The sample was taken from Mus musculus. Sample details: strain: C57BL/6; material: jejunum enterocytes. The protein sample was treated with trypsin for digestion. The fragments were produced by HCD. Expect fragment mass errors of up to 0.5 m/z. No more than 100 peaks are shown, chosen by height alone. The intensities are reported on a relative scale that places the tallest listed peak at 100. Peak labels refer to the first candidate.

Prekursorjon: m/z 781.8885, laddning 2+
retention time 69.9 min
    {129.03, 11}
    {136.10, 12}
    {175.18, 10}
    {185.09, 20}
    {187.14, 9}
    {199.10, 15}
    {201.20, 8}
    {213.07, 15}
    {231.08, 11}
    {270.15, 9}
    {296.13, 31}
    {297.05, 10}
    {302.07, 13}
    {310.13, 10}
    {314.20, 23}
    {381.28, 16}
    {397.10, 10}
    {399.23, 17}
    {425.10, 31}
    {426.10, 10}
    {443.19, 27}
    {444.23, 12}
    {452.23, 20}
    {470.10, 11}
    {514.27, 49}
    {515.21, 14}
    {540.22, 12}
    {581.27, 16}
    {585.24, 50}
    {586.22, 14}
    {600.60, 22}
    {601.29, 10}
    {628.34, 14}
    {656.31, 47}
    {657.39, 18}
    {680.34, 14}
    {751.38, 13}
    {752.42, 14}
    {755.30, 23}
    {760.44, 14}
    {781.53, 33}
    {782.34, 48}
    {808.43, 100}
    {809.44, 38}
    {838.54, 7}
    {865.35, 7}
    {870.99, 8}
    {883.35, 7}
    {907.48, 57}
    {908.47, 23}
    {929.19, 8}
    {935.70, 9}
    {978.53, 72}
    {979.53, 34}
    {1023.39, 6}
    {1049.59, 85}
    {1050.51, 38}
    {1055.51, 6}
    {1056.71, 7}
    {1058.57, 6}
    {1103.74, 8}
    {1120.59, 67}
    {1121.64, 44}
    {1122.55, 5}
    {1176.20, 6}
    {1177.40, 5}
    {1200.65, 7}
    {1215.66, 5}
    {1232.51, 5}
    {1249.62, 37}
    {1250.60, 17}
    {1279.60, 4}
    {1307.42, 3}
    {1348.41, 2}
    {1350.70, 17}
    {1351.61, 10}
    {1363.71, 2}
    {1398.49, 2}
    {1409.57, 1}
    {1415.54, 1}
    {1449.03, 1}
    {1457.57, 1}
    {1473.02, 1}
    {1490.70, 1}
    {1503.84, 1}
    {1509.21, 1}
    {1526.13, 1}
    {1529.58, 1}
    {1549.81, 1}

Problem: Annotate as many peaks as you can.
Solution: 381.28 = y_3, 452.23 = y_4, 581.27 = y_5, 680.34 = y_6, 751.38 = y_7, 808.43 = y_8, 907.48 = y_9, 978.53 = y_10, 1049.59 = y_11, 1120.59 = y_12, 1249.62 = y_13, 1350.70 = y_14, 213.07 = b_2, 314.20 = b_3, 443.19 = b_4, 514.27 = b_5, 585.24 = b_6, 656.31 = b_7, 755.30 = b_8, 883.35 = b_10, 129.03 = y_1-H2O, 1232.51 = y_13-NH3, 296.13 = b_3-H2O, 425.10 = b_4-H2O, 865.35 = b_10-H2O, 185.09 = a_2, 628.34 = a_7, 426.10 = b_4-H2O iso1, 515.21 = b_5 iso1, 586.22 = b_6 iso1, 657.39 = b_7 iso1, 809.44 = y_8 iso1, 908.47 = y_9 iso1, 979.53 = y_10 iso1, 1050.51 = y_11 iso1, 1121.64 = y_12 iso1, 1250.60 = y_13 iso1, 1351.61 = y_14 iso1

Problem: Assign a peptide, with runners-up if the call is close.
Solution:
1. DPTEAAAVGAVEASFK: near certain, 99%

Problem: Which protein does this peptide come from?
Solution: Pyruvate kinase PKM (Pkm, P52480), residues 407 to 422.

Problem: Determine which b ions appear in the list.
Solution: b2, b3, b4, b5, b6, b7, b8 and b10.